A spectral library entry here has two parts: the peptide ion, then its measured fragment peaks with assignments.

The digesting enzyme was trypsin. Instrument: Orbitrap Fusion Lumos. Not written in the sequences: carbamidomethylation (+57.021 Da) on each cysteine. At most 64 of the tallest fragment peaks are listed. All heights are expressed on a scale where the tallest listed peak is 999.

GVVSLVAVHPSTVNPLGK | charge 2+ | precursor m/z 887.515
pic 110.071 / 87 immonium H
pic 129.102 / 226 a2+
pic 147.112 / 50 y1+
pic 157.097 / 102 b2+
pic 183.149 / 62 internal-PL-CO
pic 186.124 / 58 y2-H2O+
pic 187.107 / 86 y2-NH3+
pic 204.134 / 288 y2+
pic 211.143 / 98 internal-PL
pic 235.119 / 69 internal-HP
pic 256.165 / 175 b3+
pic 268.163 / 47 internal-PLG
pic 282.180 / 84
pic 300.192 / 82 y3-NH3+
pic 308.171 / 73 internal-AVH
pic 317.217 / 50 y3+
pic 324.226 / 62
pic 325.187 / 233 b4-H2O+
pic 327.200 / 68
pic 339.202 / 263
pic 343.196 / 163 b4+
pic 357.212 / 110
pic 371.227 / 72 internal-SLVA
pic 396.259 / 62 y4-H2O+
pic 410.240 / 47
pic 414.271 / 508 y4+
pic 428.291 / 98
pic 438.270 / 268 b5-H2O+
pic 456.281 / 176 b5+
pic 470.296 / 49
pic 499.251 / 120 internal-PSTVN
pic 509.308 / 162
pic 511.293 / 68
pic 527.314 / 100
pic 528.315 / 191 y5+
pic 555.351 / 104 b6+
pic 608.375 / 108 b7-H2O+
pic 618.299 / 57
pic 626.385 / 259 b7+
pic 636.307 / 139
pic 674.363 / 47
pic 692.370 / 69
pic 725.456 / 76 b8+
pic 728.427 / 50 y7+
pic 735.377 / 52
pic 806.414 / 141
pic 815.465 / 162 y8+
pic 862.513 / 265 b9+
pic 895.495 / 48 y9-NH3+
pic 905.483 / 134
pic 912.513 / 999 y9+
pic 1017.557 / 56
pic 1031.561 / 236 y10-H2O+
pic 1049.572 / 541 y10+
pic 1105.588 / 52
pic 1148.638 / 268 y11+
pic 1204.665 / 63
pic 1219.676 / 498 y12+
pic 1246.711 / 61 b13+
pic 1318.740 / 299 y13+
pic 1360.757 / 319 b14+
pic 1518.852 / 82 y15+
pic 1519.876 / 47
pic 1774.047 / 136
P(correct): 99%